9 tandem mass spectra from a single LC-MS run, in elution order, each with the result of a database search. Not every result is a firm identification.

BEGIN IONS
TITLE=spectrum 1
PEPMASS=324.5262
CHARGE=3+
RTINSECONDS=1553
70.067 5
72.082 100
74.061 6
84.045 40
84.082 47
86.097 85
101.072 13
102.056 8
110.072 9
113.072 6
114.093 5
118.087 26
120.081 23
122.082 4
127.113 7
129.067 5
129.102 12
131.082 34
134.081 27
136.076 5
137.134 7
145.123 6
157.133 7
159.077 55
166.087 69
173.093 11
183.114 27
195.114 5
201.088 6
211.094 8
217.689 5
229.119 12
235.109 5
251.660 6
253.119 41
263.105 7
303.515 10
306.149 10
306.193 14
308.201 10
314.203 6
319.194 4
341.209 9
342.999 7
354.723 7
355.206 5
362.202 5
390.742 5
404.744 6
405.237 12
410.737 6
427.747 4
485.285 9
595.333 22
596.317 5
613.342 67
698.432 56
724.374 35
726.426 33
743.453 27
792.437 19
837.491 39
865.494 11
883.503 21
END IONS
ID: unknown

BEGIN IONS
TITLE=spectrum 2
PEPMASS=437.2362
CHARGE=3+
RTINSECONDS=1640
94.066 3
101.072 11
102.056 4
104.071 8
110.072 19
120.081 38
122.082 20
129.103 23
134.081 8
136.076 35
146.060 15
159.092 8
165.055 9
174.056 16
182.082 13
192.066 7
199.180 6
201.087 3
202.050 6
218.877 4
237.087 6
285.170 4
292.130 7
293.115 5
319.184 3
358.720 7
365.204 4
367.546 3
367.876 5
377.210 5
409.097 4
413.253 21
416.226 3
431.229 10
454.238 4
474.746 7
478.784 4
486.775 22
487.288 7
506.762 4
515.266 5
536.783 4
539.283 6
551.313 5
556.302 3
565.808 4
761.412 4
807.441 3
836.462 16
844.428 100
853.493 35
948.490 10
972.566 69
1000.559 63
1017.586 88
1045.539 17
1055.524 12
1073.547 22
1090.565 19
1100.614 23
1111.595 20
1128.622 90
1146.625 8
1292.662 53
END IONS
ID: RQKFRHFQY [95%]
Peak assignments: immonium Q 101.072; immonium H 110.072; immonium F 120.081; b_2-H2O^2+ 134.081; immonium Y 136.076; y_1 182.082; b_2 285.170; y_2-H2O 292.130; y_2-NH3 293.115; b_5^2+ 358.720; precursor-H2O^3+ 431.229; b_8-NH3^2+ 556.302; b_6-NH3 836.462; b_6 853.493; a_7 972.566; b_7 1000.559; b_8-NH3 1111.595; b_8 1128.622

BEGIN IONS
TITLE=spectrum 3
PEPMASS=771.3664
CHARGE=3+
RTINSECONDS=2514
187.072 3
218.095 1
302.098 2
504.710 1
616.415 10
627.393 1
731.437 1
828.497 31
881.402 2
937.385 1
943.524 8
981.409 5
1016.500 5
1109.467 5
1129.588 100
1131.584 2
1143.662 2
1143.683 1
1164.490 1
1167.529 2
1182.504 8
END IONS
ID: unidentified

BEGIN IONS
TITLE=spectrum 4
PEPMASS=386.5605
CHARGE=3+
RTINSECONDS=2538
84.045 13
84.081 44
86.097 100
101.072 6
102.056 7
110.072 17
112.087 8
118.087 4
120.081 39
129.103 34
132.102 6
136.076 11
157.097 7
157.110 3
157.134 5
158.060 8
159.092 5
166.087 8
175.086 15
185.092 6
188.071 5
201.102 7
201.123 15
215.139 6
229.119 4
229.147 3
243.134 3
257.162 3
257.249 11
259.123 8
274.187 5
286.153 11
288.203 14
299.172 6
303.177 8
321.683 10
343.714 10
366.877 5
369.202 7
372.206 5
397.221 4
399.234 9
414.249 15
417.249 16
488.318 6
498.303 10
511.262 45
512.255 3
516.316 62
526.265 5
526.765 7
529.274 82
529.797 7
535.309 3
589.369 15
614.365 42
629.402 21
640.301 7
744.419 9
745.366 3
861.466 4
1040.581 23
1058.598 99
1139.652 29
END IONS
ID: REKDLELRV [95%]
Peak assignments: immonium E-H2O 84.045; immonium K-NH3 84.081; immonium L/I 86.097; immonium E 102.056; immonium R-NH3 112.087; y_1 118.087; y_2-NH3 257.162; y_2 274.187; b_2 286.153; b_5^2+ 321.683; b_3-NH3 397.221; ELR internal 399.234; b_3 414.249; y_4-H2O 498.303; b_4-H2O 511.262; b_4-NH3 512.255; y_4 516.316; b_4 529.274; y_5 629.402; y_6 744.419; b_8 1040.581

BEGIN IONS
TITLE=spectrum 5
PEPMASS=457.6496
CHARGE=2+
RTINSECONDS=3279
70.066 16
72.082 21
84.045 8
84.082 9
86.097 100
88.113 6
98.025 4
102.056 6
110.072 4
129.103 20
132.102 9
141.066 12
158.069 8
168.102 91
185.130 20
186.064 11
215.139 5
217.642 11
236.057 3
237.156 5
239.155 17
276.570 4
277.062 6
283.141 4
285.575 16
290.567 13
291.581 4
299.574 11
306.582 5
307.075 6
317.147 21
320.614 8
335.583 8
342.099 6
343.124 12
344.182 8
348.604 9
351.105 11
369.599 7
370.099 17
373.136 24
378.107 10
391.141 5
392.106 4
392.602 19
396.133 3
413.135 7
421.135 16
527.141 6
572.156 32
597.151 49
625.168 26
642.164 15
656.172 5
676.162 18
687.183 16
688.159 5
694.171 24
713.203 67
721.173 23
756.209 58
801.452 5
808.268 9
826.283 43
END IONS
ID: not identified

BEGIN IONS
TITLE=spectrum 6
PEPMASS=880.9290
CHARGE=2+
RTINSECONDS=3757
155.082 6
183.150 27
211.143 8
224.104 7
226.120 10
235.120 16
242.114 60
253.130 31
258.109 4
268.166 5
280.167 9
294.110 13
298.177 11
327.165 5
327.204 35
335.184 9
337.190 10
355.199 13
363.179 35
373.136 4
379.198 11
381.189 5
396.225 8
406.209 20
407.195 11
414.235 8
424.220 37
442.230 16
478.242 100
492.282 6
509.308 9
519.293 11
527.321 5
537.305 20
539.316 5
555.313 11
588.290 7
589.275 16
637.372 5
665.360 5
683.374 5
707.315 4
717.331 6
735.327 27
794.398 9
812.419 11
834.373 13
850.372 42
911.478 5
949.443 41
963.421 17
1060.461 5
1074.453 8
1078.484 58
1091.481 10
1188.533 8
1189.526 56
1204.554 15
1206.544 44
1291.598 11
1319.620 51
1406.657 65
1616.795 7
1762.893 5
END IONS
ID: SGPLSLQEVDEQPQHP [99%]
Peak assignments: GP internal 155.082; PL-CO internal 183.150; PL internal 211.143; b_3-H2O 224.104; QP internal 226.120; y_2-H2O 235.120; b_3 242.114; y_2 253.130; QE internal 258.109; GPL internal 268.166; PLS-H2O internal 280.167; PLS internal 298.177; a_4 327.204; b_4-H2O 337.190; b_4 355.199; y_3-H2O 363.179; DEQ internal 373.136; y_3 381.189; a_5 414.235; b_5-H2O 424.220; b_5 442.230; y_4 478.242; a_6 527.321; b_6-H2O 537.305; b_6 555.313; y_5-NH3 589.275; b_7-H2O 665.360; b_7 683.374; y_6-H2O 717.331; b_8-H2O 794.398; b_8 812.419; y_7 850.372; b_9 911.478; y_8 949.443; y_9-H2O 1060.461; y_9 1078.484; y_10-H2O 1188.533; y_10-NH3 1189.526; y_10 1206.544; y_11 1319.620; y_12 1406.657; y_14 1616.795

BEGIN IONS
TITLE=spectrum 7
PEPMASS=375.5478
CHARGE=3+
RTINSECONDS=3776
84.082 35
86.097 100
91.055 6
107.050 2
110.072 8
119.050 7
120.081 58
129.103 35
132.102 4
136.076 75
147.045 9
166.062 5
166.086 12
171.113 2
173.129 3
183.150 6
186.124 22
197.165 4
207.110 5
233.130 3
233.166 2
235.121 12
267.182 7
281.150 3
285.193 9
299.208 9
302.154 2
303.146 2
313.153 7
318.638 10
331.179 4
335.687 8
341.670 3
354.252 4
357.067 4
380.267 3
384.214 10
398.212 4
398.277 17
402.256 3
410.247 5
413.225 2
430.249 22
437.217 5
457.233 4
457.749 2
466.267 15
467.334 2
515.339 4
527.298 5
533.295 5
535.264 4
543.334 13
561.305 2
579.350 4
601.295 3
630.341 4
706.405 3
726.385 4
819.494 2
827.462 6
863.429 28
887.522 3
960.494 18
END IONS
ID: ASFLKKFHF [65%]; or none of these [35%]
Peak assignments: immonium K-NH3 84.082; immonium L/I 86.097; immonium H 110.072; immonium F 120.081; y_1 166.086; y_2 303.146; y_6^2+ 410.247; y_8^2+ 527.298; y_5 706.405; y_6 819.494
Probable co-eluting peptide: KMAVLLGKVY/3 at m/z 374.56, with y_2 281.150; b_3 331.179; b_4 430.249; y_4 466.267; b_5 543.334; y_5 579.350

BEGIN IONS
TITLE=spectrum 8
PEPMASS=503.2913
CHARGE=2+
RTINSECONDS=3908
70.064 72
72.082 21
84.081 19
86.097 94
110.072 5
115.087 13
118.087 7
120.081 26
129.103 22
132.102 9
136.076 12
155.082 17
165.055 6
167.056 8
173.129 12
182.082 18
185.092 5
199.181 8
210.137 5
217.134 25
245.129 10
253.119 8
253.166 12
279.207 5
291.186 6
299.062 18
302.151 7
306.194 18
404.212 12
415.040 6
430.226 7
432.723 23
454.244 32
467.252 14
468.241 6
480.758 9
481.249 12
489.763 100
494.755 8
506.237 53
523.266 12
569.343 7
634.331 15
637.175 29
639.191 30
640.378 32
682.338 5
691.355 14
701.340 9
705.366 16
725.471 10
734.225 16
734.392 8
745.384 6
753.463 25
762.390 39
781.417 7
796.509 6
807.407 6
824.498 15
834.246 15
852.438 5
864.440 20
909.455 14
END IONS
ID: RLAEVALAY [70%]; or none of these [30%]
Peak assignments: immonium V 72.082; immonium L/I 86.097; immonium Y 136.076; y_1 182.082; y_2 253.119; b_2-NH3 253.166; b_5 569.343; b_6 640.378; a_7 725.471; b_7 753.463; a_8 796.509; b_8 824.498

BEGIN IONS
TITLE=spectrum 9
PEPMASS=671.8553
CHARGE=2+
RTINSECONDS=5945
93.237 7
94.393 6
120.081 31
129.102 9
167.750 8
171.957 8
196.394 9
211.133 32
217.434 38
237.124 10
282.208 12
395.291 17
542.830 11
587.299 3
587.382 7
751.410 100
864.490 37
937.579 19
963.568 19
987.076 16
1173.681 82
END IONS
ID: unassigned

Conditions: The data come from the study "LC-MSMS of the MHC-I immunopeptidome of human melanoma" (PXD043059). The biological source of the sample is Homo sapiens. Digestion enzyme: none used. Run on orbitrap.